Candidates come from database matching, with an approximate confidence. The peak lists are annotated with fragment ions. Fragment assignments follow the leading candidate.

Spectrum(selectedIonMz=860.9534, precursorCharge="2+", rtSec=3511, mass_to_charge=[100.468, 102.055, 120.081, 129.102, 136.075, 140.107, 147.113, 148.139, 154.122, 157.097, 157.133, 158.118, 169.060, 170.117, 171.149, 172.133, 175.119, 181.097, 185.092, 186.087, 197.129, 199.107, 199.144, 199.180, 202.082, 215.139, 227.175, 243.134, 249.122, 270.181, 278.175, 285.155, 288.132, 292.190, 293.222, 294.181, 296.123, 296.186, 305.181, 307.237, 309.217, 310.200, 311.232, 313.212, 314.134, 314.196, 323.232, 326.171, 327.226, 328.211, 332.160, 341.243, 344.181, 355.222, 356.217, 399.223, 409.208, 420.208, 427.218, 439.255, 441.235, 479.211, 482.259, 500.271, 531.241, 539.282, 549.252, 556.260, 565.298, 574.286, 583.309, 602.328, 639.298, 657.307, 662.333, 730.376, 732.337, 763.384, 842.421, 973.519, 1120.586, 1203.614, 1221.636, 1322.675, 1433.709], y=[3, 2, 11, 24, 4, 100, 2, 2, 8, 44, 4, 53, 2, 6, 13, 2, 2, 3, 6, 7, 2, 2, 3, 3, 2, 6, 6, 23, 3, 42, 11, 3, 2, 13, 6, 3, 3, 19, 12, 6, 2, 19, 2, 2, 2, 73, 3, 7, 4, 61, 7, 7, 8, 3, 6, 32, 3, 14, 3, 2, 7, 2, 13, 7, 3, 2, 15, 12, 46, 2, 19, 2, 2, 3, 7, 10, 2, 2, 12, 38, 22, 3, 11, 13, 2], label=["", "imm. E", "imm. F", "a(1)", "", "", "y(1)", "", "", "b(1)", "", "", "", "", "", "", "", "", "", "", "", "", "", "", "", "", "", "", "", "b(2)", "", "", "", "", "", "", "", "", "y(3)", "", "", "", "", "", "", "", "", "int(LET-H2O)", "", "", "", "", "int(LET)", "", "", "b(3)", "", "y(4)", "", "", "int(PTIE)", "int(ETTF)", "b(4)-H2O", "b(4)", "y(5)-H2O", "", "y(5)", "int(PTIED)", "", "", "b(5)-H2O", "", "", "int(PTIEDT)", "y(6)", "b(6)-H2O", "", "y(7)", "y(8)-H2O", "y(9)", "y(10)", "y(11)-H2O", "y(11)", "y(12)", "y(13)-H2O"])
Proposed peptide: [+43.0058]-ILETTFIPTIEDTGK (prob. 90%)
Mods: carbamylation on the N-terminus | Calculated mass: 1719.8931 Da | Precursor error: -0.5 ppm | Backbone bonds with an ion: 12 of 14 | Measured neutral mass: 1719.892 Da | Order taken from the database: I7-P8, T13-G14

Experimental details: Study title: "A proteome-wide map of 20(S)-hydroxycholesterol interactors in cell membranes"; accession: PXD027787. Origin (species): Mus musculus. Sample details: strain: NIH3T3; material: cell lysate; extract: biotinylated 20(S)-hydroxycholesterol probe pulldown. Proteins were subjected to digestion with trypsin. Acquired with HCD fragmentation.